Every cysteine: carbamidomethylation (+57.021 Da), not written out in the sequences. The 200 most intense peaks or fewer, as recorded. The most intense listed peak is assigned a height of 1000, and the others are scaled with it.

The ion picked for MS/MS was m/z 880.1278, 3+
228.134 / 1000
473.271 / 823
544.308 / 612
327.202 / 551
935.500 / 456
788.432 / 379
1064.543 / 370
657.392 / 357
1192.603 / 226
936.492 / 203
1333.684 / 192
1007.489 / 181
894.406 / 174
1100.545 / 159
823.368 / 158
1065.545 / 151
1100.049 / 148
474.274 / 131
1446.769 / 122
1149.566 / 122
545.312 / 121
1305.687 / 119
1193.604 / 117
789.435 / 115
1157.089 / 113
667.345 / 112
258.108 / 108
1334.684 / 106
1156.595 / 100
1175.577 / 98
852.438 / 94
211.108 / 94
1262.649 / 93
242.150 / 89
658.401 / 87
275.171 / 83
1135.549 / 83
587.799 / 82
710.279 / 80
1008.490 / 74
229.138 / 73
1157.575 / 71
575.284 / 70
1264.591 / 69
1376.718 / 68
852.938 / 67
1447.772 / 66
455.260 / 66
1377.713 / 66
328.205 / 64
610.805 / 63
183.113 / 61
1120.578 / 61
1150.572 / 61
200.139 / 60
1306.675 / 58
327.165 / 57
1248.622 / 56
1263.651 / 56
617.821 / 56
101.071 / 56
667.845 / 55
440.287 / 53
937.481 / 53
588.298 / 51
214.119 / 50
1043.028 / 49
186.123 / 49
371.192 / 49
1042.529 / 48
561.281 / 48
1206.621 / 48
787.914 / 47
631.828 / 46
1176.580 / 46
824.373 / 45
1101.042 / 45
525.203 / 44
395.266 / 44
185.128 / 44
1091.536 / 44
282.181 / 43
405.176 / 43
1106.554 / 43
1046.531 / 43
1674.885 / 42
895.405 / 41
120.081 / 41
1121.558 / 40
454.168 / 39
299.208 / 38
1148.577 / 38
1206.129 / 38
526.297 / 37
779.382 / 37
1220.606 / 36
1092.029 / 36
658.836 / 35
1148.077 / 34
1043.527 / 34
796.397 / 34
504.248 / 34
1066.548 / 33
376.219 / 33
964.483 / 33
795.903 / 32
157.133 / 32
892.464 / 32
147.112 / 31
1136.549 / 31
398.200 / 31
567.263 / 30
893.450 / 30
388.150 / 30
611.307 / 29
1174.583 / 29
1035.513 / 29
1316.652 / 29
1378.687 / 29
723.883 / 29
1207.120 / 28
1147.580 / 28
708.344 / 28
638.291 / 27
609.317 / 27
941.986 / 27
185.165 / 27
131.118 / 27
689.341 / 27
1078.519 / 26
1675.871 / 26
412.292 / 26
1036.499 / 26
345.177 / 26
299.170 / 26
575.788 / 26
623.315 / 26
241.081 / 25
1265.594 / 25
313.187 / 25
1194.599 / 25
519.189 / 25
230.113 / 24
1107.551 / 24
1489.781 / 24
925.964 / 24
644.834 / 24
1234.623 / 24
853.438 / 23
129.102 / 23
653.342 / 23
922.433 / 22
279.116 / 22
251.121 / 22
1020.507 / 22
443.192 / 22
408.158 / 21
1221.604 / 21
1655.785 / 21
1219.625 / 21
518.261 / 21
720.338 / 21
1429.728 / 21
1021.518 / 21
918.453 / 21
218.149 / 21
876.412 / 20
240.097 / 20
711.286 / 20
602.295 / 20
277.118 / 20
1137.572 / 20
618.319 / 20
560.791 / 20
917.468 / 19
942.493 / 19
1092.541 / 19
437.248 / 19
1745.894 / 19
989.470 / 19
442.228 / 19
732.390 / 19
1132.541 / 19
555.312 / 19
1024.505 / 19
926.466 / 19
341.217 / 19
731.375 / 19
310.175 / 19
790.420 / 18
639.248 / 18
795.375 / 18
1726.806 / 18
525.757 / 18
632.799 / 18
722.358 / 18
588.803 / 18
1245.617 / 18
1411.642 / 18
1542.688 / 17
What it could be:
1. GDIP(+15.99)GVVAFYGGLAIQEVLKNCSSK (25%)
2. GDIP(+15.99)GVVAFYGGLIAQEVLKNCSSK (15%)
3. none of these (60%)
These differ by one swap of neighbours.
Assignments for the first candidate:
- immonium Q, 101.07
- immonium F, 120.08
- y1-H2O, 129.10
- y1, 147.11
- int. GGL, 228.13
- int. GGL isotope, 229.14
- int. GLA, 242.15
- int. GGLA, 299.17
- int. AIQ, 313.19
- int. GVVA, 327.20
- int. GVVA isotope, 328.21
- int. IQE, 371.19
- int. AIQE, 442.23
- y10-H2O++, 587.80
- y10-H2O++ isotope, 588.30
- y10-H2O++ 2nd isotope, 588.80
- y11-NH3++, 644.83
- y11++, 653.34
- y8, 935.50
- b10, 1035.51
- y19++, 1042.53
- y19++ isotope, 1043.03
- y19++ 2nd isotope, 1043.53
- y9-H2O, 1046.53
- y9, 1064.54
- y9 isotope, 1065.55
- y9 2nd isotope, 1066.55
- y21++, 1120.58
- a12, 1121.56
- b12, 1149.57
- b12 isotope, 1150.57
- y10-H2O, 1174.58
- y10-NH3, 1175.58
- y10-NH3 isotope, 1176.58
- y10, 1192.60
- y10 isotope, 1193.60
- y10 2nd isotope, 1194.60
- b13, 1262.65
- b13 isotope, 1263.65
- y11, 1305.69
- b14, 1333.68
- b14 isotope, 1334.68
- y12, 1376.72
- y12 isotope, 1377.71
- b15, 1446.77
- b15 isotope, 1447.77
- y13, 1489.78

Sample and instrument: Cleavage enzyme: trypsin. MS/MS fragmentation: HCD.